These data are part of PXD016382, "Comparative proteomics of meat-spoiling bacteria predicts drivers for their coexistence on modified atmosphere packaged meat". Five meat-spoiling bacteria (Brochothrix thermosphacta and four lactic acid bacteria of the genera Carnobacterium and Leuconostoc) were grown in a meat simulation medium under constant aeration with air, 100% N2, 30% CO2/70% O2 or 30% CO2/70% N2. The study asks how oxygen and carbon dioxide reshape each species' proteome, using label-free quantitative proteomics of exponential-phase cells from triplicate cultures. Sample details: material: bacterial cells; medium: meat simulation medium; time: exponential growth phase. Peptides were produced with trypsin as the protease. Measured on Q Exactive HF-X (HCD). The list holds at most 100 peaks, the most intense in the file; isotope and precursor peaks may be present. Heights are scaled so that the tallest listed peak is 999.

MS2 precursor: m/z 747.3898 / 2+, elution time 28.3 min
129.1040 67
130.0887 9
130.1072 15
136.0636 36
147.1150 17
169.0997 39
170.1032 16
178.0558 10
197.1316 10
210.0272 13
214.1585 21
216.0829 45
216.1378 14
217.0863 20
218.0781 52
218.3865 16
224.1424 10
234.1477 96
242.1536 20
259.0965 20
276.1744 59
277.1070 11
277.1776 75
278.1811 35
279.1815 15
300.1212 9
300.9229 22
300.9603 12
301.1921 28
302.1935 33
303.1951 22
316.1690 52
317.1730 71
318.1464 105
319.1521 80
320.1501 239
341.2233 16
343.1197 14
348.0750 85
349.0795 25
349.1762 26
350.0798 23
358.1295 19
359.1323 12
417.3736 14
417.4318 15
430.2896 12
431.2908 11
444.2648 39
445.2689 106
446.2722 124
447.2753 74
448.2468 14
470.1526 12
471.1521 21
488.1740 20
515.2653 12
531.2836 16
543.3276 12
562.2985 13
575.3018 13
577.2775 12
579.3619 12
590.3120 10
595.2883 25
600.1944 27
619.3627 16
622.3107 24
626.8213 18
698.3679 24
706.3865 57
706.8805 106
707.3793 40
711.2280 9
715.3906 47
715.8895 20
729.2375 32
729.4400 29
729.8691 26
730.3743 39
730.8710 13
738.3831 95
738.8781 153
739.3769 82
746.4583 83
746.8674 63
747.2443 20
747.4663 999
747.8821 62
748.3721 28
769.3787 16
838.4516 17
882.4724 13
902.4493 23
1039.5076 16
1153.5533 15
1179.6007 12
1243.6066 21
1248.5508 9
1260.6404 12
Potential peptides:
* QLVNHGHIM[Oxidation]VDSK | 99%
Molecular formula: C63H104N20O20S | Monoisotopic mass: 1492.7456 Da | Error: +13.0 ppm | Intensity explained: 23% | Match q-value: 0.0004 | Protein: Small ribosomal subunit protein uS4 (rpsD, A0AB35G0T1) | Protein's organism: Leuconostoc gelidum | Neutral mass: 1492.765 Da
Peak labels:
129.1040 y1-H2O
130.0887 y1-NH3
130.1072 y1-H2O+i
147.1150 y1
214.1585 a2
216.1378 y2-H2O
224.1424 b2-H2O
234.1477 y2
242.1536 b2
316.1690 b6-H2O^2
341.2233 b3
349.1762 y3
448.2468 y4
515.2653 b9-NH3^2
531.2836 y5-CH4SO
575.3018 b5-NH3
577.2775 y10^2
595.2883 y5
622.3107 b11-NH3^2
626.8213 y11^2
715.3906 prec-CH4SO^2
715.8895 prec-CH4SO^2+i
738.3831 prec-H2O^2
738.8781 prec-NH3^2
739.3769 prec-NH3^2+i
769.3787 b7-NH3
838.4516 y8-CH4SO
882.4724 b8-NH3
902.4493 y8
1039.5076 y9
1153.5533 y10
1243.6066 b11-NH3
1260.6404 b11